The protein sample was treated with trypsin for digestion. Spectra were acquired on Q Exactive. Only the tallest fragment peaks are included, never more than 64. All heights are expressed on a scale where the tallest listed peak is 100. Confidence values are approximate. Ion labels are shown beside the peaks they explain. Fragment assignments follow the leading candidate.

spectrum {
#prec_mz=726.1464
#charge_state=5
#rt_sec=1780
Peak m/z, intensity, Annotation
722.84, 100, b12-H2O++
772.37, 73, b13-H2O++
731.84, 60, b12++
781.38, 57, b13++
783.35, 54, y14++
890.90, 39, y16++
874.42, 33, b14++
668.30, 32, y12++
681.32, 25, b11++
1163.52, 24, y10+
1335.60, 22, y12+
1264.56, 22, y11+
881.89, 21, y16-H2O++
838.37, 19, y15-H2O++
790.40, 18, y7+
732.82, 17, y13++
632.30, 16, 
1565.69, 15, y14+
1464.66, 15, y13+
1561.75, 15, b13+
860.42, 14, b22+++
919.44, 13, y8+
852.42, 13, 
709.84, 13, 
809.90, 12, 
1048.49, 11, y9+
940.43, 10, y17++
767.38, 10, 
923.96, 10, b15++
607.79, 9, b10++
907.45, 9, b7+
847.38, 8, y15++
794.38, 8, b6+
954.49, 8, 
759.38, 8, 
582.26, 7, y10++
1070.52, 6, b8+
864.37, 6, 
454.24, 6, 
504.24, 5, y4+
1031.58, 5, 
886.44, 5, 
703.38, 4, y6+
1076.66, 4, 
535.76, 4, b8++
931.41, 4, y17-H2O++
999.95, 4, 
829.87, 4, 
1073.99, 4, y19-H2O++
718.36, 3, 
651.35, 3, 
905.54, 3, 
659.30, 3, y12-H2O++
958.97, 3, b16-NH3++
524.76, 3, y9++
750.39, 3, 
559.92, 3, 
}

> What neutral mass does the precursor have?
Neutral mass = 5 × (m/z − 1.00728) = 3625.696 Da.

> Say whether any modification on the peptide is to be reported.
Modifications to report: none.

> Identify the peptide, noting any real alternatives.
ADQWRHLYSGFTVWVSQTEATDEESAKEEAR
How sure: 0.90

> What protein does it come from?
Probable inactive shikimate kinase like 2, chloroplastic (SKL2, O82290), residues 272 to 302; it is shared, with other genes numbering 1.

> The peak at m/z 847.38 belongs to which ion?
For m/z 847.38, the assignment is y15++: the last 15 residues (QTEATDEESAKEEAR), charge 2+.